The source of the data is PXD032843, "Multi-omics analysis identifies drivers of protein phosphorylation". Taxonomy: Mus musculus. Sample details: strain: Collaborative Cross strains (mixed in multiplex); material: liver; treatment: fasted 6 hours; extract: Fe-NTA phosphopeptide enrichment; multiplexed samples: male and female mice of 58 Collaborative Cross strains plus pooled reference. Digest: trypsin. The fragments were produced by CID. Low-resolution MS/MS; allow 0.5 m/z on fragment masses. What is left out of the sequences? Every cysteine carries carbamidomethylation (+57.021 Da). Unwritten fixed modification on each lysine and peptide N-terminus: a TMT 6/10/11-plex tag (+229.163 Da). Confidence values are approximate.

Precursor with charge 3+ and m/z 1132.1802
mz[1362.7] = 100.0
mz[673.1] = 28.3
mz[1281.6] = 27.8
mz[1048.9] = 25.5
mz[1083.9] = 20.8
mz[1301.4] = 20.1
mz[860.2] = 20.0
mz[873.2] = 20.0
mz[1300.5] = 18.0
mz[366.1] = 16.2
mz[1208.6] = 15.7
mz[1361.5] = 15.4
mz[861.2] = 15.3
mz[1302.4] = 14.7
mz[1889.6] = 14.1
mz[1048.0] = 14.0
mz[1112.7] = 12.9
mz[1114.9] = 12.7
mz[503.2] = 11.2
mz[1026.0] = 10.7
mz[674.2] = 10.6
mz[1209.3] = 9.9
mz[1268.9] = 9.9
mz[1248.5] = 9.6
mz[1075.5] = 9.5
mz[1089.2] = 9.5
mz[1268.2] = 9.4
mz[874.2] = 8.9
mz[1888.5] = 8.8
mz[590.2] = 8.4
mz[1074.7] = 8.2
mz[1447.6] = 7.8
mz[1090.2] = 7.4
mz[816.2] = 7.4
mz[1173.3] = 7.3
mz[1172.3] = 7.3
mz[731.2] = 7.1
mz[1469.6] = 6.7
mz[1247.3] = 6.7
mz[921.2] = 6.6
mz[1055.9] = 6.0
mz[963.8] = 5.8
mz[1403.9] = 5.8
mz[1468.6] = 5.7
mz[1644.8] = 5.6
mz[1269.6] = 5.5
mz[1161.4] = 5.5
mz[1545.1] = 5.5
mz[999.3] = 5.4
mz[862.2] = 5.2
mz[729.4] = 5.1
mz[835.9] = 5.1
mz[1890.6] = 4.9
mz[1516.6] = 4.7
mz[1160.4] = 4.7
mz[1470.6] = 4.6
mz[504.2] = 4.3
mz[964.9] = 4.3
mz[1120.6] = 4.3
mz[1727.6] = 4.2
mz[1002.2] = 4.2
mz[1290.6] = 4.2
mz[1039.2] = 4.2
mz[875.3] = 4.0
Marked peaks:
* 503.2 = y5
* 590.2 = y6
* 816.2 = y8
* 873.2 = y9
* 1002.2 = y10
* 1089.2 = y11
* 1160.4 = y12
* 1247.3 = y13
* 729.4 = y15²⁺
* 963.8 = y20²⁺
* 1048.0 = y22²⁺
* 1268.2 = y26²⁺
* 731.2 = b5
* 366.1 = b5²⁺
* 860.2 = b6
* 1172.3 = b9
* 1300.5 = b10
* 1468.6 = b12
* 1074.7 = b19²⁺
* 504.2 = y5 isotope
* 874.2 = y9 isotope
* 1090.2 = y11 isotope
Proposed peptide: ANSTQEPSQQPASSGAS[+79.9663]PLSASEGPESPGSSR
Reliability: weak
Other candidates: ANSTQEPSQQPASS[+79.9663]GASPLSASEGPESPGSSR [very weak]; ANSTQEPSQQPAS[+79.9663]SGASPLSASEGPESPGSSR [very weak]
These differ only in where the modification sits.
Protein: PDZ and LIM domain protein 5 (Pdlim5, Q8CI51); Location: 306-337; Organism: Mus musculus